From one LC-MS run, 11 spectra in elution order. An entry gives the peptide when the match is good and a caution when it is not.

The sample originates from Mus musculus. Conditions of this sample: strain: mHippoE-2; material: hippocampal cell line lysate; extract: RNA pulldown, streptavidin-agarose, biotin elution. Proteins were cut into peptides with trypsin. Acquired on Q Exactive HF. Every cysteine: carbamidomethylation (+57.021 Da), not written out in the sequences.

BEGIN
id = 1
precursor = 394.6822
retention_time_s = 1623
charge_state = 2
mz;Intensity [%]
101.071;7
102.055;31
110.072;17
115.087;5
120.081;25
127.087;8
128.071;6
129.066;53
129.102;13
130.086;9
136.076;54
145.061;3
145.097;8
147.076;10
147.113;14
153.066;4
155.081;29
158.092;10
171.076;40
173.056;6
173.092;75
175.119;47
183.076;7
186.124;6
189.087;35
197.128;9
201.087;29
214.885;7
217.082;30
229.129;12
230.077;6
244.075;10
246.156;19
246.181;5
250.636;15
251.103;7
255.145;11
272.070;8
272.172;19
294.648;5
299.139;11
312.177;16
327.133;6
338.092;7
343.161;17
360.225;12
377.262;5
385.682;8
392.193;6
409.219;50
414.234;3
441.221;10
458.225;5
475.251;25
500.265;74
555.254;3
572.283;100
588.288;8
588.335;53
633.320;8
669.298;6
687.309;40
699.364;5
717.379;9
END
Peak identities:
101.071  imm Q
158.092  y1-NH3
175.119  y1
189.087  a2
217.082  b2
229.129  y4++
555.254  y5-NH3
572.283  y5
669.298  y6-H2O
687.309  y6
Proposed sequence: TDDPQGR 60%

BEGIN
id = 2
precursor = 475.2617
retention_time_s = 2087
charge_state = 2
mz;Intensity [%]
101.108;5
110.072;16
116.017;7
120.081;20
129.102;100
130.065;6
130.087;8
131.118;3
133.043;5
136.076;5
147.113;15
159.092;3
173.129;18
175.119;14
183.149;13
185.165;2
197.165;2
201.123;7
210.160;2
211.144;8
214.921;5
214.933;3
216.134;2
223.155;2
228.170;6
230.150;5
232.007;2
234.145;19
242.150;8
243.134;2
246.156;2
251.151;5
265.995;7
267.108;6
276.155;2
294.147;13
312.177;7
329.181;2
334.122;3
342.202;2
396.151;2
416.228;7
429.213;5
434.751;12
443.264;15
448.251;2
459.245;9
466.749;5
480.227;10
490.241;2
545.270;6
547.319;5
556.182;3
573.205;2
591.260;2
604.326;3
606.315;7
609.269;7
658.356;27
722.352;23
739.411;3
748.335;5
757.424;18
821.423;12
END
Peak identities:
101.108  a1
129.102  y1-H2O
130.087  y1-NH3
147.113  y1
159.092  imm W
210.160  b2-H2O
211.144  b2-NH3
228.170  b2
230.150  y2-CH4SO
294.147  y2
342.202  int. VIE
416.228  y3-CH4SO
429.213  int. IEW
443.264  precursor-CH4SO++
466.749  precursor-NH3++
480.227  y3
545.270  y4-CH4SO
591.260  y4-H2O
609.269  y4
658.356  y5-CH4SO
722.352  y5
739.411  b6-CH4SO
757.424  y6-CH4SO
821.423  y6
Proposed sequence: KVIEWM[Oxidation]K 99%

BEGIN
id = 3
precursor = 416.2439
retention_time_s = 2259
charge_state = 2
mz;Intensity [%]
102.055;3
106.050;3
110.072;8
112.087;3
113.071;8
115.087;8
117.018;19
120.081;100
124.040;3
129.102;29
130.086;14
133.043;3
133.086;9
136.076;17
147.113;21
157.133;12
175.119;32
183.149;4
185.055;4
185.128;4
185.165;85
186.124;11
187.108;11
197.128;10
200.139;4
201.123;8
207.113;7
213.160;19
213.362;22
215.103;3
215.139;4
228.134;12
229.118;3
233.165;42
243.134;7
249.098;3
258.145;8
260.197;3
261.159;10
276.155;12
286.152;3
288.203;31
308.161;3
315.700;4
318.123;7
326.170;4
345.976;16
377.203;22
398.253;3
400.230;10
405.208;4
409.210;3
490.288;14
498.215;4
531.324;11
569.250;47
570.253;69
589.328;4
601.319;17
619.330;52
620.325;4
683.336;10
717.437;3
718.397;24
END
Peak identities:
102.055  imm E
129.102  y1-H2O
130.086  y1-NH3
147.113  y1
185.165  a2
213.160  b2
258.145  y2-H2O
276.155  y2
377.203  y3
490.288  y4
601.319  y5-H2O
619.330  y5
718.397  y6
Proposed sequence: LVELTEK 98%

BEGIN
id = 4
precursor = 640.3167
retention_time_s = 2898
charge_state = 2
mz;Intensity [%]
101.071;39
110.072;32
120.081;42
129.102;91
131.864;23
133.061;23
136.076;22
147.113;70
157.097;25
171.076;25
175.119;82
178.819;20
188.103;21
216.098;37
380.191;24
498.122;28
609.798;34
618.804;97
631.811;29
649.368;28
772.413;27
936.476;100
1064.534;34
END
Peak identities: no ion series assigned
Proposed sequence: none found

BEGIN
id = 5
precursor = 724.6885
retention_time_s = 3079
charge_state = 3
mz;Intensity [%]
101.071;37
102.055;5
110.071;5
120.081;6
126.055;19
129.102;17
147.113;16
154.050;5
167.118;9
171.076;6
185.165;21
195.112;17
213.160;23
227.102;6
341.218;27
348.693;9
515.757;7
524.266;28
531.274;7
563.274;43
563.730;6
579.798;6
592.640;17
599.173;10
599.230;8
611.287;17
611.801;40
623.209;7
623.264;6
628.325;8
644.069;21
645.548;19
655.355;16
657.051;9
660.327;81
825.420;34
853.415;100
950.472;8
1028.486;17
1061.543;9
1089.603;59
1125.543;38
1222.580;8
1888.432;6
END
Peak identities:
101.071  imm Q
102.055  imm E
129.102  y1-H2O
147.113  y1
167.118  int. PP-CO
195.112  int. PP
227.102  int. EP
515.757  b10-NH3++
524.266  b10++
531.274  y9-CH4SO++
563.274  y9++
579.798  y10-CH4SO++
611.287  b6
611.801  y10++
628.325  y11-CH4SO++
655.355  y5
660.327  y11++
825.420  a8
853.415  b8
950.472  b9
1028.486  y8
1061.543  y9-CH4SO
1125.543  y9
1222.580  y10
Proposed sequence: GGRPNEIEPPPPEM[Oxidation]PPWQK 90%

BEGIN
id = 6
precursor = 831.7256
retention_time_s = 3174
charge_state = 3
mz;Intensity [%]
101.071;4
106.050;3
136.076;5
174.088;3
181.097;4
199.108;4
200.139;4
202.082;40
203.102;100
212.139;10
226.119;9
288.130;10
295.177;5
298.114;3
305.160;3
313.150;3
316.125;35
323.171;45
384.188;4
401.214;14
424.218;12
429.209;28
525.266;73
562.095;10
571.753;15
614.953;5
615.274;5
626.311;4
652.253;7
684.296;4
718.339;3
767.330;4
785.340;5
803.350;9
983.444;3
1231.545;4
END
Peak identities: no ion series assigned
Proposed sequence: no reliable match

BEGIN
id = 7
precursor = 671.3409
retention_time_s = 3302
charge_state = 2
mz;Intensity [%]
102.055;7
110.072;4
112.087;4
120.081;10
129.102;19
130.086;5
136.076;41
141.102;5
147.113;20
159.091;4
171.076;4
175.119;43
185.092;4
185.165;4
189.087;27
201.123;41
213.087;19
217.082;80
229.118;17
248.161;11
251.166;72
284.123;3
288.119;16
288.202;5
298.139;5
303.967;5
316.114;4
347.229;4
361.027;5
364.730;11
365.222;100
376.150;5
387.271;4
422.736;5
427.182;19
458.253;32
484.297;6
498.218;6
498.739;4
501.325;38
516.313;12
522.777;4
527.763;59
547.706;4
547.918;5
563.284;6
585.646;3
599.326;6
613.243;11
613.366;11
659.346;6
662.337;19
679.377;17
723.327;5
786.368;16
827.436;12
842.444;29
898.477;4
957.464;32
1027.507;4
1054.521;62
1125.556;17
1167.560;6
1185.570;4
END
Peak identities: no ion series assigned
Proposed sequence: unknown

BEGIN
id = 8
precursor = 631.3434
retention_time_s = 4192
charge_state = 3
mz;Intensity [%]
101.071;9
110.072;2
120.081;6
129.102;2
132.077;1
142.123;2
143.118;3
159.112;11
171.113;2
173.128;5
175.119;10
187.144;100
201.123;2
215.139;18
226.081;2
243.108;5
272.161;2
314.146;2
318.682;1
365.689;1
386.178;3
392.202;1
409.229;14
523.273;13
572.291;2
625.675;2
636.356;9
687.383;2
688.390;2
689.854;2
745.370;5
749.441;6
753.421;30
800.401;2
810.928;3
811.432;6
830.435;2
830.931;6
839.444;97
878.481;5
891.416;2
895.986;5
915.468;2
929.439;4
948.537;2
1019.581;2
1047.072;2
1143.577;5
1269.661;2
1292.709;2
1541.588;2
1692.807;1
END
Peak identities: no ion series assigned
Proposed sequence: unassigned

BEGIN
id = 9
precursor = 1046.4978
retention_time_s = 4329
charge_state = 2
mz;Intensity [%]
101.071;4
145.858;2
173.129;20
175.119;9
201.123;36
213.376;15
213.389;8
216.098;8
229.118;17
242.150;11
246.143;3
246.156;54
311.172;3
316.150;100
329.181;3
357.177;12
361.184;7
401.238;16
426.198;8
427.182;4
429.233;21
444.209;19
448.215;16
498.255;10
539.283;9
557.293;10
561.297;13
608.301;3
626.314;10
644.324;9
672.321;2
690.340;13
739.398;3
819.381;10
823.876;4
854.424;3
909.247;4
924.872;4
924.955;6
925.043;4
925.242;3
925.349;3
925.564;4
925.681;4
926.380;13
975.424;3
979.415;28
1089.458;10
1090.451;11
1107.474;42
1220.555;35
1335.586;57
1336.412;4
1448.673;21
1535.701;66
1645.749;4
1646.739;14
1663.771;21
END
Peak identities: no ion series assigned
Proposed sequence: not identified

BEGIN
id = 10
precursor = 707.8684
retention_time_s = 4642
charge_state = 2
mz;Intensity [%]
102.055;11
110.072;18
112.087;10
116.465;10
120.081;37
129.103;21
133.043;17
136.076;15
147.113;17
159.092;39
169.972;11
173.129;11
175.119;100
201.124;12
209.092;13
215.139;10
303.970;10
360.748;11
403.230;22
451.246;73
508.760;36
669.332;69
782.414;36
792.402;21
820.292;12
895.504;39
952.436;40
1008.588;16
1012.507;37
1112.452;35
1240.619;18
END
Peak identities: no ion series assigned
Proposed sequence: unknown

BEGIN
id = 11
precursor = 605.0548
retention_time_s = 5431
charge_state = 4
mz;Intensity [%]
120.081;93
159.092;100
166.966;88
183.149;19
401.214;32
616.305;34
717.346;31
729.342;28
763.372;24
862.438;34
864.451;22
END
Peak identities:
120.081  imm F
159.092  imm W
401.214  y3
616.305  y5
729.342  b6
763.372  y6
862.438  y7
Proposed sequence: DKDQEIIAVDEWIVFQSPER 90%